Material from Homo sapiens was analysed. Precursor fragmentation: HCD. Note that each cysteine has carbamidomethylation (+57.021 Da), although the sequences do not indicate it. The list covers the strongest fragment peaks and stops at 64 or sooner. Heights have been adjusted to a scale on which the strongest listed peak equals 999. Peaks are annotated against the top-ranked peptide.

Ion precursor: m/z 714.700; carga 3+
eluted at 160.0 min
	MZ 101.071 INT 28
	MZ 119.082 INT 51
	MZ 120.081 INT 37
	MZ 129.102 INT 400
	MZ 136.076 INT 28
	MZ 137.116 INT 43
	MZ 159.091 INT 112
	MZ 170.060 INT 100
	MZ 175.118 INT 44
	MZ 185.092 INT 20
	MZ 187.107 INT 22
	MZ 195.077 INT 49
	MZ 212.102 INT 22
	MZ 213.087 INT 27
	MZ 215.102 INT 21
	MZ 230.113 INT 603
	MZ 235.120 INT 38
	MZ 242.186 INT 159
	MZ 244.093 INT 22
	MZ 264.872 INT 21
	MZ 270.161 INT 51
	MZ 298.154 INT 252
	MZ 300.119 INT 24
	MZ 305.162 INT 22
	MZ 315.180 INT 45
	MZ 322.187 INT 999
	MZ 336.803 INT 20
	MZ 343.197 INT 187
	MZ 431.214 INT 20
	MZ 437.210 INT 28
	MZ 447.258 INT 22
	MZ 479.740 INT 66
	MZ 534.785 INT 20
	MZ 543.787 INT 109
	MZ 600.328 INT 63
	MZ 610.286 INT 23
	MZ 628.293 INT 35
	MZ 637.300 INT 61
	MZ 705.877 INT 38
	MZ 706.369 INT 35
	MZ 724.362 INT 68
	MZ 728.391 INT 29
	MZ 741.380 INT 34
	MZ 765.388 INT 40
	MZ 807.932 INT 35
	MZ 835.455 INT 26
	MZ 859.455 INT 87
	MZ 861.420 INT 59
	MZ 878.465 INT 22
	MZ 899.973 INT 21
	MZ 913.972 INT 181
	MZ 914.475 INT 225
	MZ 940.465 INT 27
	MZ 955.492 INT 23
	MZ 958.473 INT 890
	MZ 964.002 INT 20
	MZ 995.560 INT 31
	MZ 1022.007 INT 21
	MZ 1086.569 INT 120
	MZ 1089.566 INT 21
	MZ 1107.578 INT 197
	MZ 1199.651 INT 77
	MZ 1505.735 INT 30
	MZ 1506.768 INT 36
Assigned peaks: [(175.12, "y1+ +R"), (322.19, "y2+ +F"), (437.21, "y3+ +D"), (724.36, "y6+ +STV"), (861.42, "y7+ +H"), (431.21, "y7++"), (958.47, "y8+ +P"), (479.74, "y8++"), (1086.57, "y9+ +K"), (543.79, "y9++"), (1199.65, "y10+ +I"), (600.33, "y10++"), (807.93, "y14++"), (913.97, "y16++ +PD"), (315.18, "b2+ +WK"), (305.16, "y2-NH3+"), (940.47, "y8-H2O+"), (534.79, "y9-H2O++"), (705.88, "y12-H2O++"), (706.37, "y12-NH3++"), (298.15, "b2-NH3+"), (185.09, "internal PD-CO"), (187.11, "internal SV"), (212.10, "internal TQ-H2O"), (213.09, "internal PD"), (215.10, "internal VD"), (230.11, "internal TQ"), (235.12, "internal PH"), (242.19, "internal IK"), (300.12, "internal PDS"), (343.20, "internal TQI"), (628.29, "internal PDSVTQ"), (101.07, "imm(Q)"), (120.08, "imm(F)"), (159.09, "imm(W)"), (914.48, "y16++ isotope")]
Likeliest peptide: WKPDSVTQIKPHSTVDFR with an M+1 precursor - 0.85
Calculated mass: 2140.1065 Da | Explained intensity: 76% | Protein: Carboxypeptidase B (CPB1, P15086) | Location: 53-70 | Neutral mass: 2141.078 Da (M+1 peak)